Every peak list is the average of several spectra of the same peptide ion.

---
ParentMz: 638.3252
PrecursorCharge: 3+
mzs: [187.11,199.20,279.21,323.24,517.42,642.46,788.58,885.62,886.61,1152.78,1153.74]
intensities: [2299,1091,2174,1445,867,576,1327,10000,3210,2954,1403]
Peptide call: EGATGSEEPGLPEAALTRK (0.90)
Mods: none
Formula: C80H133N23O31
Share of listed intensity explained: 83%
Cleavages seen: 5 of 18
Residues whose order the peaks leave open: E1-G2, A3-E8, P9-L11, E13-A15, L16-K19
Ions assigned:
517.42 y4
788.58 y7
885.62 y8
1152.78 y11
187.11 b2
642.46 y6-NH3
886.61 y8+i
1153.74 y11+i

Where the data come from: Species sampled: Zea mays. Tandem mass spectra were obtained by HCD. The fragment scans are low resolution (about ±0.5 m/z).